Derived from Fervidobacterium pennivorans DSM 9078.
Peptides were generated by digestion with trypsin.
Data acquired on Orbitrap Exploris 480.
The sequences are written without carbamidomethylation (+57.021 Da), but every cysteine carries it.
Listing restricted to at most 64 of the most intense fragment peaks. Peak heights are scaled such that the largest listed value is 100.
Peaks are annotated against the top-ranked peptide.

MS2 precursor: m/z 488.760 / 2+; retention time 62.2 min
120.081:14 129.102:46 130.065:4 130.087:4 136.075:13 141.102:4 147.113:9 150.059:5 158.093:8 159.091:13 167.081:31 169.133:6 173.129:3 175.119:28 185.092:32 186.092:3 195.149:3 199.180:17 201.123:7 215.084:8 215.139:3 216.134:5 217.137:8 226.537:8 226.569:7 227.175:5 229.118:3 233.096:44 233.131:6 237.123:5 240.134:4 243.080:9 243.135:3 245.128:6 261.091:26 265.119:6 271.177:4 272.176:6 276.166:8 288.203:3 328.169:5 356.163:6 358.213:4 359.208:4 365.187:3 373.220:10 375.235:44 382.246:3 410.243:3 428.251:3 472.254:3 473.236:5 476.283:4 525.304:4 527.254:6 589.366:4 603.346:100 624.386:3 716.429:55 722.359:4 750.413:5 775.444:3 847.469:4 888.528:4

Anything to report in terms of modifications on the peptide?
No, none.

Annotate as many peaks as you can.
y1 +R 175.119
y2 +L 288.203
y3 +S 375.235
y5 +ID 603.346
y6 +I 716.429
y7 +M 847.469
b2 +EM 261.091
y1-NH3 158.093
y2-NH3 271.177
y3-NH3 358.213
y4-H2O 472.254
y4-NH3 473.236
y4-NH3^2 237.123
b2-H2O 243.080
b3-H2O 356.163
a2 233.096
SL-CO internal 173.129
II-CO internal 199.180
SL internal 201.123
II internal 227.175
ID internal 229.118

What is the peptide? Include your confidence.
EMIIDSLR (confident)
Looks chimeric with: NAVYELWLSNKK (3+), giving y1 147.113, y4 476.283, y5 589.366, y6 775.444, y7 888.528